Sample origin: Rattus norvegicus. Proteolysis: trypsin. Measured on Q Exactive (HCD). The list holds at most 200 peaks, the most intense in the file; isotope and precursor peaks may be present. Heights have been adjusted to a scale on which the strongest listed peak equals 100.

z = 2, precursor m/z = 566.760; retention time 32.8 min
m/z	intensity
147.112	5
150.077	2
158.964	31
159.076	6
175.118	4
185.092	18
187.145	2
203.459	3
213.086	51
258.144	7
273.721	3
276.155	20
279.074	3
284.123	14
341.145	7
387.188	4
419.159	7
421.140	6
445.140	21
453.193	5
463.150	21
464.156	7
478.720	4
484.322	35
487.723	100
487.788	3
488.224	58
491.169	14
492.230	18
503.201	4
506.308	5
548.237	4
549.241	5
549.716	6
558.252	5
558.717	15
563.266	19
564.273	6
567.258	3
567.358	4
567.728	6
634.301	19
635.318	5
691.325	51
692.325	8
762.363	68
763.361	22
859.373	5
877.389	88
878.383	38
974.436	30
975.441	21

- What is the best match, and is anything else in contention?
  GTPDAGAASEEK
Confidence: 99%

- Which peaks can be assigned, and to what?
  y10(2+) 487.72, y9 877.39, y8 762.36, y10(2+) M+1 488.22, internal PD 213.09, y7 691.33, y10 974.44, y8 M+1 763.36, y10 M+1 975.44, y2 276.16, y5 563.27, y6 634.30, internal PD-CO 185.09, y4 492.23, internal PDA 284.12, y7 M+1 692.33, y2-H2O 258.14, internal PDAG 341.15, y5 M+1 564.27, b2 159.08, y1 147.11, y9-H2O 859.37, y3-H2O 387.19, y10-H2O(2+) 478.72

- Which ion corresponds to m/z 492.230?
  The peak at m/z 492.230 is y4: the last 4 residues (SEEK), charge 1+.